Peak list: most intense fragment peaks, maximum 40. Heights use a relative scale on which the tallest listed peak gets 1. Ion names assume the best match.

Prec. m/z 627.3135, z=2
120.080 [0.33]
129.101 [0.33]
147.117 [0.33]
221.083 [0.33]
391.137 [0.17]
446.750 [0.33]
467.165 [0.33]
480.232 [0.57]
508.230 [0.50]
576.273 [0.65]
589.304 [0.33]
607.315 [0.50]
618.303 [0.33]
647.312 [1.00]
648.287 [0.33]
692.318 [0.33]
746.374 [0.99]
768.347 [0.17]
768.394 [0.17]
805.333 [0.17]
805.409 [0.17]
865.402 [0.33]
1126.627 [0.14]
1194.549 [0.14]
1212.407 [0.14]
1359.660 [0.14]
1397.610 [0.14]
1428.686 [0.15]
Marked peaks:
* 576.273 = y5
* 647.312 = y6
* 746.374 = y7
* 508.230 = b5
* 607.315 = b6
* 129.101 = y1-H2O
* 589.304 = b6-H2O
* 618.303 = parent-H2O^2
Matches:
#1 [-17.0265]-QGEPIVAPSMNK, fairly high
Modified residues: cyclisation to pyroglutamate on the N-terminus | Calculated monoisotopic mass: 1252.6122 Da | Precursor mass error: +0.2 ppm | Bonds covered: 3 of 11 | Precursor neutral mass: 1252.612 Da | Residues the ladder does not order: Q1-I5, P8-K12

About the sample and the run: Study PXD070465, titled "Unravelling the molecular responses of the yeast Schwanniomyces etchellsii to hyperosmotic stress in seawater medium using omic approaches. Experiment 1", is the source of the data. Enzyme: trypsin. The mass spectrometer used for acquisition was TripleTOF 6600+.